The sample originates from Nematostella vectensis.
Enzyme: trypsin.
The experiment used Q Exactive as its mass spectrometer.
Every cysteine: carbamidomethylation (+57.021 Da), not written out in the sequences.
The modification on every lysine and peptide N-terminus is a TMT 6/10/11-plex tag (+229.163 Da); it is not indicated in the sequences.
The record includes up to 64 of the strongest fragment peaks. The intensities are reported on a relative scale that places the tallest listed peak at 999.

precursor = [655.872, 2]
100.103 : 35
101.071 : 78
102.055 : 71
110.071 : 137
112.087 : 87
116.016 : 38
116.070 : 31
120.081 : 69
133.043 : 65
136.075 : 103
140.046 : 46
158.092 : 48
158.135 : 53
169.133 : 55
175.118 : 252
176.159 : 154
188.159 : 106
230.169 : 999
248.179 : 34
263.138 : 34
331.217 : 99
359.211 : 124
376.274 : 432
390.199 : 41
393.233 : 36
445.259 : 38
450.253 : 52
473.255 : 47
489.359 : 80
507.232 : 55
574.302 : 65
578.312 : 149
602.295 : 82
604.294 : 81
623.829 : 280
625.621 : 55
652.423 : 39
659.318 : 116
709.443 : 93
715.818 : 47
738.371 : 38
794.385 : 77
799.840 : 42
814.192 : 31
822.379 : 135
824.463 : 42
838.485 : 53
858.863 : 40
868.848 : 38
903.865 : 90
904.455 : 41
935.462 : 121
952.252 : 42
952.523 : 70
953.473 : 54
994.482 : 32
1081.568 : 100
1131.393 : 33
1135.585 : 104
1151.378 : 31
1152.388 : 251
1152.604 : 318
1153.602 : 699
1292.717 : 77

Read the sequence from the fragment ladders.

Charge 2+ and m/z 655.872 put the neutral mass of the precursor at 1309.729 Da.

The y-ion series, read from the C-terminus, with a start of 19.018 (water plus a proton):
y1 376.274: +357.256 = K(+229.16)
y2 489.359: +113.085 = L/I
y3 652.423: +163.064 = Y
y4 709.443: +57.020 = G
y5 838.485: +129.042 = E
y6 952.523: +114.038 = N
The last y ion falls 358.21 short of MH+, which corresponds to E with the terminal +229.16

The b series is read from the N-terminus and starts from a proton (1.007):
b1 359.211: +358.204 = E with the terminal +229.16
b2 473.255: +114.044 = N
b3 602.295: +129.040 = E
b4 659.318: +57.023 = G
b5 822.379: +163.061 = Y
b6 935.462: +113.083 = L/I
From: last b ion; to: whole peptide (MH+ - H2O); difference: 357.26 = K(+229.16)

Assigned peptide ENEGYLK, theoretical mass 1309.728 Da. Note that the steps do not separate L from I.

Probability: 0.98
Marked peaks: 102.055 imm(E); 136.075 imm(Y); 230.169 intact tag; 331.217 a1+; 359.211 b1+; 376.274 y1+; 445.259 a2+; 473.255 b2+; 489.359 y2+; 574.302 a3+; 602.295 b3+; 652.423 y3+; 659.318 b4+; 709.443 y4+; 794.385 a5+; 822.379 b5+; 838.485 y5+; 935.462 b6+; 952.523 y6+